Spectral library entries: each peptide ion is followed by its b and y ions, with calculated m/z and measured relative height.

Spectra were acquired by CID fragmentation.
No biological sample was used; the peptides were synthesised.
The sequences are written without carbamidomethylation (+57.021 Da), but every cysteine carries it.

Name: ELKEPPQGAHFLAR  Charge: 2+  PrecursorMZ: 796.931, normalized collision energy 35
[
[243.134, 4] b2
[246.156, 10] y2
[359.240, 25] y3
[371.229, 49] b3
[386.217, 12] y7++
[440.232, 13] b8++
[450.246, 18] y8++
[475.751, 9] b9++
[498.772, 18] y9++
[500.271, 253] b4
[506.309, 57] y4
[544.280, 26] b10++
[547.299, 335] y10++
[597.324, 25] b5
[617.814, 27] b11++
[643.367, 47] y5
[674.356, 168] b12++
[675.867, 189] y12++
[694.377, 33] b6
[709.875, 33] b13++
[714.405, 46] y6
[732.410, 200] y13++
[771.426, 72] y7
[822.436, 32] b7
[879.457, 18] b8
[899.485, 34] y8
[950.494, 17] b9
[996.537, 77] y9
[1087.553, 9] b10
[1093.590, 999] y10
[1222.633, 117] y11
[1234.621, 3] b11
[1347.706, 18] b12
[1350.728, 15] y12
[1418.743, 15] b13
]

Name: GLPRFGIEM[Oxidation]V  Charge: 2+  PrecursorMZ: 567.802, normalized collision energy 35
[
[171.113, 11] b2
[265.122, 39] y2
[268.166, 1] b3
[286.171, 1] b5++
[371.224, 1] b7++
[394.164, 53] y3
[424.267, 131] b4
[434.223, 1] y7++
[435.745, 5] b8++
[482.750, 999] y8++
[507.248, 17] y4
[509.263, 300] b9++
[539.292, 8] y9++
[571.335, 5] b5
[628.357, 24] b6
[711.338, 61] y6
[741.441, 114] b7
[867.439, 10] y7
[870.483, 76] b8
[964.492, 127] y8
[1017.519, 9] b9
]

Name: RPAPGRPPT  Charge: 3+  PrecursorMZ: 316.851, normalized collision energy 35
[
[120.066, 3] y1
[163.103, 1] b3++
[211.629, 10] b4++
[217.118, 12] y2
[240.140, 7] b5++
[254.161, 285] b2
[312.677, 190] y6++
[314.171, 1] y3
[318.190, 1] b6++
[325.198, 99] b3
[348.195, 999] y7++
[366.717, 14] b7++
[415.243, 1] b8++
[422.251, 2] b4
[470.272, 5] y4
[479.272, 2] b5
[527.294, 68] y5
[624.346, 9] y6
]

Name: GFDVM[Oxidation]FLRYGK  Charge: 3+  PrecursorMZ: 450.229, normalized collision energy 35
[
[147.113, 1] y1
[184.102, 1] y3++
[204.134, 2] y2
[205.097, 91] b2
[262.153, 5] y4++
[318.695, 5] y5++
[320.124, 30] b3
[367.198, 2] y3
[392.229, 8] y6++
[419.193, 9] b4
[465.747, 57] y7++
[491.744, 2] b8++
[515.281, 88] y8++
[523.299, 1] y4
[566.228, 2] b5
[572.795, 999] y9++
[573.276, 999] b9++
[601.787, 1] b10++
[636.383, 1] y5
[646.329, 1] y10++
[713.296, 1] b6
[783.451, 1] y6
[826.380, 1] b7
[930.487, 1] y7
[982.482, 1] b8
]

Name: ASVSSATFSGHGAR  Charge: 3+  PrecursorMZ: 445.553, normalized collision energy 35
[
[152.092, 1] y3++
[159.076, 65] b2
[175.119, 6] y1
[220.622, 5] y4++
[246.156, 10] y2
[249.133, 8] y5++
[258.145, 24] b3
[292.649, 13] y6++
[303.178, 10] y3
[345.177, 44] b4
[366.183, 21] y7++
[416.707, 61] y8++
[432.209, 35] b5
[440.236, 4] y4
[452.225, 13] y9++
[495.741, 247] y10++
[497.258, 14] y5
[503.246, 6] b6
[539.257, 999] y11++
[545.252, 3] b12++
[584.290, 17] y6
[588.791, 727] y12++
[604.294, 4] b7
[632.307, 103] y13++
[731.358, 7] y7
[751.362, 4] b8
[832.406, 1] y8
[838.394, 1] b9
]

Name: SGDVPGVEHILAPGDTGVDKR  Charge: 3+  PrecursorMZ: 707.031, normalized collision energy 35
[
[209.624, 1] y3++
[259.158, 1] y4++
[260.088, 76] b3
[303.214, 40] y2
[338.193, 10] y6++
[359.156, 42] b4
[395.706, 2] y7++
[418.241, 2] y3
[424.217, 1] y8++
[456.209, 3] b5
[472.743, 67] y9++
[496.246, 2] b10++
[508.262, 14] y10++
[513.230, 1] b6
[517.309, 2] y4
[552.788, 3] b11++
[564.804, 5] y11++
[574.331, 9] y5
[612.299, 5] b7
[621.346, 11] y12++
[636.833, 4] b13++
[675.378, 21] y6
[689.875, 35] y13++
[722.857, 2] b15++
[741.341, 2] b8
[754.397, 21] y14++
[773.381, 1] b16++
[790.405, 7] y7
[801.892, 3] b17++
[803.931, 4] y15++
[832.442, 39] y16++
[847.427, 4] y8
[851.426, 3] b18++
[878.400, 1] b9
[880.968, 999] y17++
[908.939, 27] b19++
[930.502, 17] y18++
[944.480, 44] y9
[972.987, 3] b20++
[988.016, 14] y19++
[991.484, 2] b10
[1015.517, 15] y10
[1016.527, 6] y20++
[1104.568, 11] b11
[1128.601, 7] y11
[1175.605, 33] b12
[1241.685, 1] y12
[1329.680, 1] b14
[1378.744, 2] y13
[1444.707, 6] b15
]

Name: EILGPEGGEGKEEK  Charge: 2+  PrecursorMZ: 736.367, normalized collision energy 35
[
[243.134, 119] b2
[276.155, 190] y2
[356.218, 40] b3
[405.198, 79] y3
[413.239, 42] b4
[417.204, 8] y8++
[481.725, 17] y9++
[510.292, 11] b5
[533.293, 38] y4
[534.272, 7] b11++
[590.314, 322] y5
[598.793, 5] b12++
[639.335, 68] b6
[663.315, 20] b13++
[671.846, 295] y13++
[696.356, 35] b7
[719.357, 106] y6
[753.378, 13] b8
[776.378, 233] y7
[833.400, 838] y8
[882.420, 81] b9
[939.442, 14] b10
[962.443, 112] y9
[1059.495, 822] y10
[1067.537, 66] b11
[1116.517, 999] y11
[1196.579, 238] b12
[1229.601, 258] y12
[1325.622, 160] b13
[1342.685, 1] y13
]

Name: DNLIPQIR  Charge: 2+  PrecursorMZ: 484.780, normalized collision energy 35
[
[175.119, 8] y1
[230.077, 81] b2
[257.161, 3] y4++
[288.203, 5] y2
[313.703, 2] y5++
[343.161, 226] b3
[370.245, 4] y6++
[416.262, 4] y3
[456.245, 628] b4
[513.314, 999] y4
[553.298, 2] b5
[626.398, 161] y5
[681.357, 2] b6
[739.482, 56] y6
[794.441, 10] b7
[853.525, 1] y7
]

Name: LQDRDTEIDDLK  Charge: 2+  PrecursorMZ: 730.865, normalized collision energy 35
[
[242.150, 48] b2
[260.197, 298] y2
[357.177, 14] b3
[365.180, 2] b6++
[375.224, 138] y3
[417.216, 1] y7++
[429.701, 18] b7++
[486.243, 18] b8++
[490.251, 78] y4
[513.278, 21] b4
[543.757, 28] b9++
[552.780, 83] y9++
[601.270, 88] b10++
[603.335, 129] y5
[610.294, 13] y10++
[628.305, 126] b5
[674.323, 18] y11++
[833.425, 113] y7
[858.395, 256] b7
[948.452, 27] y8
[971.479, 134] b8
[1086.506, 395] b9
[1104.553, 29] y9
[1201.533, 999] b10
[1219.580, 23] y10
[1314.617, 257] b11
]

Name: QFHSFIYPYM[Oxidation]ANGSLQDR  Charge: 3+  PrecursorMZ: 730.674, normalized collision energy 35
[
[266.148, 3] y4++
[276.134, 4] b2
[290.146, 39] y2
[324.150, 3] b5++
[338.175, 2] y6++
[380.692, 5] b6++
[395.196, 20] y7++
[413.193, 18] b3
[418.204, 82] y3
[430.715, 15] y8++
[462.224, 23] b7++
[500.225, 10] b4
[504.232, 85] y9++
[510.751, 92] b8++
[531.289, 102] y4
[592.282, 118] b9++
[618.321, 92] y5
[634.290, 999] y11++
[647.294, 53] b5
[665.800, 254] b10++
[675.342, 235] y6
[701.318, 296] b11++
[715.822, 206] y12++
[758.340, 120] b12++
[760.378, 174] b6
[772.364, 46] y13++
[786.851, 111] b13++
[789.385, 178] y7
[830.367, 91] b14++
[845.898, 23] y14++
[860.422, 263] y8
[886.909, 88] b15++
[889.414, 18] y15++
[923.441, 597] b7
[950.938, 121] b16++
[957.944, 22] y16++
[1007.457, 118] y9
[1008.451, 138] b17++
[1020.494, 6] b8
[1031.478, 7] y17++
[1170.521, 18] y10
[1183.557, 66] b9
[1267.574, 35] y11
[1330.593, 16] b10
[1401.630, 8] b11
[1430.637, 2] y12
]

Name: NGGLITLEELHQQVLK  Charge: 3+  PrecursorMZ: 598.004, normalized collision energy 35
[
[172.072, 12] b2
[229.093, 103] b3
[244.166, 4] y4++
[260.197, 9] y2
[308.195, 3] y5++
[342.177, 112] b4
[359.265, 4] y3
[376.724, 6] y6++
[433.266, 13] y7++
[455.261, 39] b5
[487.324, 8] y4
[497.788, 22] y8++
[556.309, 10] b6
[562.309, 75] y9++
[589.314, 47] b11++
[615.382, 10] y5
[618.851, 97] y10++
[653.344, 7] b12++
[669.375, 594] y11++
[669.393, 594] b7
[717.373, 23] b13++
[725.917, 999] y12++
[752.441, 11] y6
[782.459, 182] y13++
[798.436, 5] b8
[810.970, 201] y14++
[823.449, 7] b15++
[839.480, 117] y15++
[865.525, 4] y7
[927.478, 1] b9
[994.568, 6] y8
[1040.562, 1] b10
[1123.611, 1] y9
[1236.695, 1] y10
[1305.680, 2] b12
]

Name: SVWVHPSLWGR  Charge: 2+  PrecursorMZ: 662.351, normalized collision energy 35
[
[187.108, 3] b2
[232.140, 10] y2
[305.161, 2] b5++
[358.198, 14] y6++
[373.187, 223] b3
[397.203, 1] b7++
[418.220, 111] y3
[426.727, 164] y7++
[453.745, 1] b8++
[472.255, 123] b4
[476.262, 54] y8++
[531.304, 22] y4
[569.301, 578] y9++
[575.296, 6] b10++
[609.314, 378] b5
[618.336, 63] y5
[706.367, 11] b6
[715.389, 999] y6
[793.399, 6] b7
[852.448, 676] y7
[906.483, 24] b8
[951.516, 142] y8
[1092.562, 22] b9
[1137.595, 43] y9
[1149.584, 12] b10
]